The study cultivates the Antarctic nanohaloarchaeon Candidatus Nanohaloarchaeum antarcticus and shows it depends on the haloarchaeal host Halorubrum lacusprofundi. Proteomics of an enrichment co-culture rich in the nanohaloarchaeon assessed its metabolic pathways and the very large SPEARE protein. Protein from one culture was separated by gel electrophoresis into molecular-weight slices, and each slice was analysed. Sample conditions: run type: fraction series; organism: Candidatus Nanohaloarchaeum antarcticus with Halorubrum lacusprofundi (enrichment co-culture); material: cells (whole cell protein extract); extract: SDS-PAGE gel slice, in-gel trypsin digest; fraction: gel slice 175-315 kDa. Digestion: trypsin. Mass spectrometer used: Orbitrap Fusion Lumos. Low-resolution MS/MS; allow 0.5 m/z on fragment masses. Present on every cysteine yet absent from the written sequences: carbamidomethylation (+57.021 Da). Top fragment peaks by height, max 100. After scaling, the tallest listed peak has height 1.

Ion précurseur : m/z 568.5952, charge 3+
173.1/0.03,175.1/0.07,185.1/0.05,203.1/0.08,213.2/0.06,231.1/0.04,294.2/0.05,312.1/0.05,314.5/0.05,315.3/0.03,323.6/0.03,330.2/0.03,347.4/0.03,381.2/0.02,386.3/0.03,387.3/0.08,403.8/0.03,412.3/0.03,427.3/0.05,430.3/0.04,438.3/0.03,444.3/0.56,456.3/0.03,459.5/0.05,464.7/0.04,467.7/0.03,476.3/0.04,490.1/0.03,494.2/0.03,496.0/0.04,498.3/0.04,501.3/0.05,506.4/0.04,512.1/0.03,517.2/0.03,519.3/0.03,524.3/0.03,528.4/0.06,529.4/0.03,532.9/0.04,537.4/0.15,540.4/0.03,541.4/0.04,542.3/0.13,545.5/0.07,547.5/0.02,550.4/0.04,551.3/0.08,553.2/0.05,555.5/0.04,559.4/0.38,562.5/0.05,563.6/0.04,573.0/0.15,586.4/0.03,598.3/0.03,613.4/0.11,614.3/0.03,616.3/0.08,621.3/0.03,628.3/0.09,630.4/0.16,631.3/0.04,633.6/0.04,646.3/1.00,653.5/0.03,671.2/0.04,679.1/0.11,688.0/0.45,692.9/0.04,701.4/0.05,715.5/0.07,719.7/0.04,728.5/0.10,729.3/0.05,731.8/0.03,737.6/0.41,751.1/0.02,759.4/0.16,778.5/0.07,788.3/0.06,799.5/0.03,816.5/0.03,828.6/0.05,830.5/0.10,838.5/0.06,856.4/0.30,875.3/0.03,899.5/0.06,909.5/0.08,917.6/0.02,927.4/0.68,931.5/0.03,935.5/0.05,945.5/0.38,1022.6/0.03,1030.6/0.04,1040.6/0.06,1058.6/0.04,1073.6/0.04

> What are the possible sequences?
ETVDDAKDAISDGPDR
Confidence: 99%

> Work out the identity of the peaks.
y6	646.3
b9-H2O or y9-H2O	927.4
y4	444.3
y13++	688.0
y14++	737.6
y9 or b9	945.5
y5	559.4
b8-H2O	856.4
y12++	630.4
y7 or b7	759.4
y10++	537.4
y11++	573.0
b5-H2O or y5-NH3	542.3
b6-H2O	613.4
y13-H2O++	679.1
y14-H2O++	728.5
y8	830.5
y6-H2O	628.3
y3	387.3
y1	175.1
b2-H2O	213.2
y10	1073.6
b10	1058.6
b2	231.1
b6-H2O M+1	614.3
b3	330.2

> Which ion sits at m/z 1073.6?
The ion observed at m/z 1073.6 is y10. It represents the last 10 residues (KDAISDGPDR), charge 1+.

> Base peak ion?
The signal at m/z 646.3 is annotated y6: the last 6 residues (SDGPDR), charge 1+.

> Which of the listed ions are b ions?
b2, b3 and b10.